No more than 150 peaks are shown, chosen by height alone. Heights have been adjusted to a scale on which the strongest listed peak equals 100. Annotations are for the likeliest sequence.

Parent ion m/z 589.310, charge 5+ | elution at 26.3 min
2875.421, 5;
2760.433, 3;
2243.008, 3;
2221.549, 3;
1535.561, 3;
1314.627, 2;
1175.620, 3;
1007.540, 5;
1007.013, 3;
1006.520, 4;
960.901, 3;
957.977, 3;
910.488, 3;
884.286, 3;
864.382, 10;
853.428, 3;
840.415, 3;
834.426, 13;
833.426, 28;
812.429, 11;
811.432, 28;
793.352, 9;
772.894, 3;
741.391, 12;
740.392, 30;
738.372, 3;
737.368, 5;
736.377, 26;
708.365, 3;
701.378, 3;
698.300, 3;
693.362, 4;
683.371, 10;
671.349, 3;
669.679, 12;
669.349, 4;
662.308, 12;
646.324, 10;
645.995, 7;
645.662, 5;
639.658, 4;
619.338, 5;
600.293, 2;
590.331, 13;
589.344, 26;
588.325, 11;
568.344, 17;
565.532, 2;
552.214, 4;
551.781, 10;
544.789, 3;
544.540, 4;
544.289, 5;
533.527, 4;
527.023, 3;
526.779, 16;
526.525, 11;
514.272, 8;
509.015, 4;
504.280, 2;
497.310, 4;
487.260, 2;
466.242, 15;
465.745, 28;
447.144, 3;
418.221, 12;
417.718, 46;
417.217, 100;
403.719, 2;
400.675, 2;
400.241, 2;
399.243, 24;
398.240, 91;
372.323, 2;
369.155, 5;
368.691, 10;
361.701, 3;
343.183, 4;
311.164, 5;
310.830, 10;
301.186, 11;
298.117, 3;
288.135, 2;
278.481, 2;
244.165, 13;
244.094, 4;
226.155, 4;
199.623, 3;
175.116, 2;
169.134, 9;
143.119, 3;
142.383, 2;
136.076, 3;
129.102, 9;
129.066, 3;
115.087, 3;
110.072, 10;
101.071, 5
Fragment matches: 244.165: y(2) +PK, 301.186: y(3) +G, 398.240: y(4) +P, 199.623: y(4)++, 497.310: y(5) +V, 568.344: y(6) +A, 683.371: y(7) +D, 740.392: y(8) +G, 811.432: y(9) +A, 910.488: y(10) +V, 1007.540: y(11) +P, 504.280: y(11)++, 701.378: y(14)++ +HKE, 1006.520: y(20)++, 671.349: y(20)+++, 833.426: b(8), 417.217: b(8)++, 465.745: b(9)++ +P, 514.272: b(10)++ +P, 619.338: b(12)++ +PL, 645.662: b(18)+++, 129.102: y(1)-H2O, 226.155: y(2)-H2O, 129.066: internal-AG, 244.094: internal-AGD, 101.071: imm(Q), 110.072: imm(H), 399.243: y(4) isotope, 417.718: b(8)++ isotope, 418.221: b(8)++ 2nd isotope, 466.242: b(9)++ isotope, 645.995: b(18)+++ isotope, 646.324: b(18)+++ 2nd isotope, 741.391: y(8) isotope, 812.429: y(9) isotope, 834.426: b(8) isotope, 1007.013: y(20)++ isotope
Peptide candidates:
1) PPGRPEAQPPPLSSEHKEPVAGDAVPGPK at M+1 - 90%
Mods: none; Calculated mass: 2940.5094 Da; Bond coverage: 15 of 28; Species: Homo sapiens; Order not fixed by the main ion series: P1-Q8, P11-L12, S13-E15, H16-E18, P28-K29

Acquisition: The sample is from Homo sapiens. Sample conditions: material: cerebrospinal fluid; method: label-free nanoLC-MS/MS, Q Exactive DDA Top12. The method of fragmentation was HCD.